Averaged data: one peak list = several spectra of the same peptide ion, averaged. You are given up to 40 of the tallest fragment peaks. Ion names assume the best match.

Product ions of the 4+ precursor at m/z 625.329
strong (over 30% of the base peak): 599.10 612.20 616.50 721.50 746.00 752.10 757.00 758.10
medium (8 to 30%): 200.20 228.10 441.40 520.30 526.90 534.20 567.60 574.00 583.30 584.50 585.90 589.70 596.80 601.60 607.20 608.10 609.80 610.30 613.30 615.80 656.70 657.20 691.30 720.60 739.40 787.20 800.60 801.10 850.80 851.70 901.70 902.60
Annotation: {"y9++": 526.90, "y10++": 583.30, "y11++": 657.20, "y12++": 721.50, "y13++": 757.00, "y14++": 800.60, "y14+++": 534.20, "y15++": 850.80, "y16++": 901.70, "y16+++": 601.60, "y21+++": 758.10, "b2+": 228.10, "b11-H2O++": 520.30, "a2+": 200.20}
Match: NLGDALLTTSAEM(+15.99)IPPISLNHFK
Reliability: 0.90
PTMs: oxidation on M13; Molecular formula: C111H180N28O35S; Matched intensity: 35%; From protein: ATPase-like fidgetin (alf1, O43078); Location: 609-631; Organism: Schizosaccharomyces pombe

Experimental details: The sample originates from Schizosaccharomyces pombe. Fragmentation = CID. The fragment scans are low resolution (about ±0.5 m/z).